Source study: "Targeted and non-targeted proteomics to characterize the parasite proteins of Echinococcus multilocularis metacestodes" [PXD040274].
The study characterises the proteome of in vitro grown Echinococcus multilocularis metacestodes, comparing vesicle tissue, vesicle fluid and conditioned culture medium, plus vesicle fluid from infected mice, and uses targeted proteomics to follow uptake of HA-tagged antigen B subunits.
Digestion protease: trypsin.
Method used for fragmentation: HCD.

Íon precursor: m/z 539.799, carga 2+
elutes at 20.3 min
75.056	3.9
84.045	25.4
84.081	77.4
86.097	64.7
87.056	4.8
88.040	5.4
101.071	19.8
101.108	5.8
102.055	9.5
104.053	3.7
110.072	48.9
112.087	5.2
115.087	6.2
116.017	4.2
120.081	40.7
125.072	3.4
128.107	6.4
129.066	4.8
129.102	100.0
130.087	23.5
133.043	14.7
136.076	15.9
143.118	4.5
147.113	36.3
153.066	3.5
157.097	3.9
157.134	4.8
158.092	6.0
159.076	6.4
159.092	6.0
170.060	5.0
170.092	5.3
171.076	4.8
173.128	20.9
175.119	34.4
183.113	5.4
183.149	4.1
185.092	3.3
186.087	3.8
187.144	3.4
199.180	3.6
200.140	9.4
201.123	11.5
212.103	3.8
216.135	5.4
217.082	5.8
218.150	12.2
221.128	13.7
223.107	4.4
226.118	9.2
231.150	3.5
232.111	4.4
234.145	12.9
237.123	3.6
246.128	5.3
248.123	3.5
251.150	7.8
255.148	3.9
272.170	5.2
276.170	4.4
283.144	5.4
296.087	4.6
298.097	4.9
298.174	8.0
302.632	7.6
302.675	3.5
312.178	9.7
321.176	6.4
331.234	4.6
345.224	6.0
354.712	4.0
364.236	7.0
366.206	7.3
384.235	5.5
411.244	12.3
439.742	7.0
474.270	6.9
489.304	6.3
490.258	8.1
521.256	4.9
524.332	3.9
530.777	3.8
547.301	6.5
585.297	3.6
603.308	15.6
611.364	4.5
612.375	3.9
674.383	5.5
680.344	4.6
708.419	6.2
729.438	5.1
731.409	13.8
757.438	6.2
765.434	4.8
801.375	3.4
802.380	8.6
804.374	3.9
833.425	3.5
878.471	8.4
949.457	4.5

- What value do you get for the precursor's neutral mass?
  By the relation M = (m/z − 1.00728) × 2, M is 1077.583 Da.

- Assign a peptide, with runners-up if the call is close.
  VTFKEEGLR 99%

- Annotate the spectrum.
  84.045 imm. E-H2O | 84.081 imm. K-NH3 | 86.097 imm. L/I | 101.108 imm. K | 102.055 imm. E | 112.087 imm. R-NH3 | 120.081 imm. F | 158.092 y1-NH3 | 173.128 a2 | 175.119 y1 | 183.113 b2-H2O | 201.123 b2 | 345.224 y3 | 366.206 y6(2+) | 439.742 y7(2+) | 474.270 y4 | 490.258 y8(2+) | 585.297 y5-H2O | 603.308 y5 | 731.409 y6 | 878.471 y7
Likely interfering peptide: ILHC[+57.0215]VGC[+57.0215]TGQSALAK/3 at m/z 538.94, with 147.113 y1 | 218.150 y2 | 331.234 y3 | 364.236 b3 | 489.304 y5 | 674.383 y7